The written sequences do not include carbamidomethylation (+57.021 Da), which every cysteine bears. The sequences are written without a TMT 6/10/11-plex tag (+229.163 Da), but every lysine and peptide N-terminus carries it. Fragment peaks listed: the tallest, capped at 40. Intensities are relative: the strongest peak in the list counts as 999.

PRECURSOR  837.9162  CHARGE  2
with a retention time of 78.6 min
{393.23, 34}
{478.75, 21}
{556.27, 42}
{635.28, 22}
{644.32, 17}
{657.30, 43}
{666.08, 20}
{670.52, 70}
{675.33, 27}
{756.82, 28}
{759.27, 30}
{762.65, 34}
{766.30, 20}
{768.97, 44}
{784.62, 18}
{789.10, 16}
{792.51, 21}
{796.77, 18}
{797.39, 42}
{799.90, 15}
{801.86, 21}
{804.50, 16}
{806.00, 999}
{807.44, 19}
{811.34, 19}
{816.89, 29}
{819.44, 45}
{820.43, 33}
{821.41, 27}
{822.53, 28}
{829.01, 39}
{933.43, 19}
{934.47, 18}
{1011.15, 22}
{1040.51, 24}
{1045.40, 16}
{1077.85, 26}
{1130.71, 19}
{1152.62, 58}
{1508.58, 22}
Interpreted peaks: 1040.51 [y7+], 635.28 [b3+], 766.30 [b4+], 1152.62 [y8-NH3+], 933.43 [b6-H2O+], 829.01 [parent-H2O++]
Proposed peptide: EFEMGQM[Oxidation]NSK, 55% / something unlisted, 45%
Observed mass: 1673.818 Da

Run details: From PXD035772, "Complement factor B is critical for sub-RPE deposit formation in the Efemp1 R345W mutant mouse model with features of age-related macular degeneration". Organism(s): Mus musculus. Enzyme used for proteolysis: trypsin. The mass spectrometer used was Orbitrap Fusion Lumos, with CID as the fragmentation method. Fragments were measured at unit resolution, so match them within 0.5 m/z.